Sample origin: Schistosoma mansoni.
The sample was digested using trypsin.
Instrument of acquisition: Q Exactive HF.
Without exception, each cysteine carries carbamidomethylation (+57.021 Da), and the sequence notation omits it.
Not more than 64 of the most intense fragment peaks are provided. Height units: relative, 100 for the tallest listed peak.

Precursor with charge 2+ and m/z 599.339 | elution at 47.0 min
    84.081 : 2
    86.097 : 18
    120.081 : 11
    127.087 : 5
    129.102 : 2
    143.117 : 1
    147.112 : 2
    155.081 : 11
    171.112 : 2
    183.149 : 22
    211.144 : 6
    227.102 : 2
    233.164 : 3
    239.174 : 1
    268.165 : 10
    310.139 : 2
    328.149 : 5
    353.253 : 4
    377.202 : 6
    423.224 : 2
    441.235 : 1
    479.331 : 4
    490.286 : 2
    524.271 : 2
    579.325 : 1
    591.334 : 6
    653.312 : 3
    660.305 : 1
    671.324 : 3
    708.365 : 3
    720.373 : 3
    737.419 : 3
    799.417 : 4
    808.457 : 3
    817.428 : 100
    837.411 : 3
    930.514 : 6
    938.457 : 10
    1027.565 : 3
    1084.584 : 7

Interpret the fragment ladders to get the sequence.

Converting the precursor at m/z 599.339 (2+) to neutral mass gives 1196.663 Da.

In the y series, reading runs from the C-terminus and begins at water plus a proton (19.018):
y1 147.112: +128.094 = K
y3 377.202: +230.090 = a gap (could be E + T, or M + V, in either order)
y4 490.286: +113.084 = L/I
y5 591.334: +101.048 = T
y6 720.373: +129.039 = E
y7 817.428: +97.055 = P
y8 930.514: +113.086 = L/I
y9 1027.565: +97.051 = P
y10 1084.584: +57.019 = G
Interval from the last y ion to the full peptide (MH+): 113.09 = L/I

Series: b; read from: N-terminus; start: a proton (1.007):
b2 171.112: +170.105 = a gap (could be A + V, or G + L/I, in either order)
b3 268.165: +97.053 = P

Partial sequence: LGPLPETL(230.090 Da)K. Any L could be I.

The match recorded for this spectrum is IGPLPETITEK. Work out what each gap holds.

Gap 230.090 -> TE (230.090)
Total: 1196.665 Da calculated, 1196.663 Da from the precursor.

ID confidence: 99%
Fragment annotation:
- immonium K-17, 84.081
- immonium L/I, 86.097
- int. GP-28, 127.087
- y1-18, 129.102
- a2, 143.117
- y1, 147.112
- int. GP, 155.081
- b2, 171.112
- int. PL-28, 183.149
- int. PL, 211.144
- int. PE, 227.102
- b3, 268.165
- int. PET-18, 310.139
- int. PET, 328.149
- y3, 377.202
- int. LPET, 441.235
- y4, 490.286
- y5, 591.334
- int. PETITE, 671.324
- y6, 720.373
- y7-18, 799.417
- y7, 817.428
- y8, 930.514
- y9, 1027.565
- y10, 1084.584
Probable second peptide in the scan: LFTEEQIYR [z=2] - y4 579.325, y5 708.365, y6 837.411, y7 938.457